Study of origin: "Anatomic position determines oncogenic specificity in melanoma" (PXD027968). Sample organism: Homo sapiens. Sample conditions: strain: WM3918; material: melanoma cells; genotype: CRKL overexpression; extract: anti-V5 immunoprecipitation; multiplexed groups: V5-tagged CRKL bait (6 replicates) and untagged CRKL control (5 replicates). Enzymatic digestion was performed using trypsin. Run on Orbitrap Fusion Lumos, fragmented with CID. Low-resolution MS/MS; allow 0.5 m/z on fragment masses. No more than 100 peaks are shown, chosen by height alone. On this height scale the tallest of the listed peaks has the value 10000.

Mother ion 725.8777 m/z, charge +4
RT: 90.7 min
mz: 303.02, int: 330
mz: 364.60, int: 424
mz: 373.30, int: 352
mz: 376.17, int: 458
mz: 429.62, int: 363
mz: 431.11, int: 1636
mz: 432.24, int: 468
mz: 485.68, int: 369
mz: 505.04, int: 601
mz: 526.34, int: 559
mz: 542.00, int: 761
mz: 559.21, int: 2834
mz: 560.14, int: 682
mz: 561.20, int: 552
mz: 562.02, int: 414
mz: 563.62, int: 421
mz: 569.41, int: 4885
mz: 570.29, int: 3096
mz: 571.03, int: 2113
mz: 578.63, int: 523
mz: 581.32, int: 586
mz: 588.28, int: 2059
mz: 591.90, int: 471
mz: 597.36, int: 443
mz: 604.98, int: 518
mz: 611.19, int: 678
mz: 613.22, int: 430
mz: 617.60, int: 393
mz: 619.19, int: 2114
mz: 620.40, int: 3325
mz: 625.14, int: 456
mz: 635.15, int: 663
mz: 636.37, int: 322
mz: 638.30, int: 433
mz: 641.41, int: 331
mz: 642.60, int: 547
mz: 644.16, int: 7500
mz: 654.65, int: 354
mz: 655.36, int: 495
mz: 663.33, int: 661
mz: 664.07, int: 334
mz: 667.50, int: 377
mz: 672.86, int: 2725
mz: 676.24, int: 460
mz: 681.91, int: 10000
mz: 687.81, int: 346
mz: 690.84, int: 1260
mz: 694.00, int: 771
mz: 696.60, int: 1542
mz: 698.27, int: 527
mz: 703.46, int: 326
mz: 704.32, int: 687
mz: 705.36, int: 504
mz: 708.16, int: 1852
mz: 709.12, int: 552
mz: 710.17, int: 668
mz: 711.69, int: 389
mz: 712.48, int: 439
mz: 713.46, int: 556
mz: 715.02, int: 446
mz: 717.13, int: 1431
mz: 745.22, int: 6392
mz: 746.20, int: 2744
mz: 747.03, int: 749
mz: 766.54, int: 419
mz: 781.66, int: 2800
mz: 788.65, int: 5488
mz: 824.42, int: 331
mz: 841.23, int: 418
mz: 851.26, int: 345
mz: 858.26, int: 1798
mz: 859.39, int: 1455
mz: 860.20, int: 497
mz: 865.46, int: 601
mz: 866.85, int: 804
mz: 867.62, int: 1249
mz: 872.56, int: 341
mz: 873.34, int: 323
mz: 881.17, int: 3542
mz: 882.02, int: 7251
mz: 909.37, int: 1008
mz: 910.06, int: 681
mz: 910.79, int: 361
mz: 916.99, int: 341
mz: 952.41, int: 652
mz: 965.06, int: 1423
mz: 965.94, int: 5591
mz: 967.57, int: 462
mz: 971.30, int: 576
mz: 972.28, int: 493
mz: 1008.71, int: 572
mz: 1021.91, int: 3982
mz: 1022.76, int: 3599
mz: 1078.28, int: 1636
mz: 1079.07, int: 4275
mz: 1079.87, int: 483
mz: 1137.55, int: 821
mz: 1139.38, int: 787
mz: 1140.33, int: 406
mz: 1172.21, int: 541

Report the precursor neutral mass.
Take the m/z, subtract 1.00728, multiply what remains by 4, and you get 2899.482 Da.

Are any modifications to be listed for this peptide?
Yes. Mods: a TMT 6/10/11-plex tag on the N-terminus.

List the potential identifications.
[+229.1629]-LTEHQVAEPPEDWPALIWQQQR
Estimated probability: 99%

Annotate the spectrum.
303.02 y2, 431.11 y3, 432.24 y3 isotope, 559.21 y4, 560.14 y4 isotope, 569.41 b8 2+, 710.17 b4, 745.22 y5, 746.20 y5 isotope, 788.65 b12 2+, 858.26 y6, 881.17 b13 2+, 909.37 a6, 965.94 b15 2+, 1021.91 b16 2+, 1078.28 b17 2+, 1137.55 b8

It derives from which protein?
Enhancer of mRNA-decapping protein 4 (EDC4, Q6P2E9), residues 938 to 959.